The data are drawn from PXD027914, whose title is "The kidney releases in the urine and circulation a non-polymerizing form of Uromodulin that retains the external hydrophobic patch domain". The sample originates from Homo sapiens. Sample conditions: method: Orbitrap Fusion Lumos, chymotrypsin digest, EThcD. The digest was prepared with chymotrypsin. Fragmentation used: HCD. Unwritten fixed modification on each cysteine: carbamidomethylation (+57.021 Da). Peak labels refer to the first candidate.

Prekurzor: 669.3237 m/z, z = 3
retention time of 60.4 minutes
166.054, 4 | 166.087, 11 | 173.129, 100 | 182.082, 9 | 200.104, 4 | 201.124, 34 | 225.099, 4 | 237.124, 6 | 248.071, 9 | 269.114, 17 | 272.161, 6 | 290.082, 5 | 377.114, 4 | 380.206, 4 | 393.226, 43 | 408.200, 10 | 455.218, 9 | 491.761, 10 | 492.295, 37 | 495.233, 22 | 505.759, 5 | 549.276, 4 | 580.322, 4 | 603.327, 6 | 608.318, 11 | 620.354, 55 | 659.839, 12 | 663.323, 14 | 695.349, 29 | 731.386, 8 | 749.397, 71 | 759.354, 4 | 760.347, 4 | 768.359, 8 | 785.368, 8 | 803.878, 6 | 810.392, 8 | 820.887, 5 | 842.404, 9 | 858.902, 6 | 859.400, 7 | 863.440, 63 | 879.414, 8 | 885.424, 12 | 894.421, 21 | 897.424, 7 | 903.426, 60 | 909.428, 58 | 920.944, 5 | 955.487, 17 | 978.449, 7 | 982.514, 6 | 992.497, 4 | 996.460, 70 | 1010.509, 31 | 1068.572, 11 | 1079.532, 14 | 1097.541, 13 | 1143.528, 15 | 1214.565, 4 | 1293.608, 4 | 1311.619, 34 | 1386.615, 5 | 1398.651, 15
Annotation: [(166.087, "y1 +F"), (237.124, "y2 +A"), (393.226, "y3 +R"), (492.295, "y4 +V"), (620.354, "y5 +Q"), (749.397, "y6 +E"), (909.428, "y7 +C"), (455.218, "y7^2"), (996.460, "y8 +S"), (1143.528, "y9 +F"), (1214.565, "y10 +A"), (1311.619, "y11 +P"), (1398.651, "y12 +S"), (768.359, "y13^2 +H"), (803.878, "y14^2 +A"), (903.426, "y16^2 +AQ"), (201.124, "b2 +SI"), (272.161, "b3 +A"), (608.318, "b6 +QAH"), (695.349, "b7 +S"), (863.440, "b9 +PA"), (1010.509, "b10 +F"), (505.759, "b10^2"), (1097.541, "b11 +S"), (549.276, "b11^2"), (1386.615, "b13 +CE"), (885.424, "b16^2 +QVR"), (920.944, "b17^2 +A"), (603.327, "y5-NH3"), (731.386, "y6-H2O"), (978.449, "y8-H2O"), (1293.608, "y11-H2O"), (759.354, "y13-H2O^2"), (858.902, "y15-H2O^2"), (859.400, "y15-NH3^2"), (894.421, "y16-H2O^2"), (992.497, "b10-H2O"), (1079.532, "b11-H2O"), (173.129, "a2"), (580.322, "a6"), (982.514, "a10"), (663.323, "prec-H2O^3"), (200.104, "int AQ"), (225.099, "int HS"), (248.071, "int SC"), (290.082, "int CE"), (377.114, "int SCE"), (408.200, "int AQAH")]
Suggested sequence: SIAQAHSPAFSCEQVRAF 99%
Modified residues: only the fixed ones
Chemical formula: C87H132N26O27S
Theoretical neutral mass: 2004.9476 Da
Error: +0.8 ppm
Bonds covered: 16 of 17
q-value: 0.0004
From protein: Monocyte differentiation antigen CD14 (CD14, P08571)
Residues: 176-193
Measured neutral mass: 2004.949 Da
Order not fixed by the main ion series: S1-I2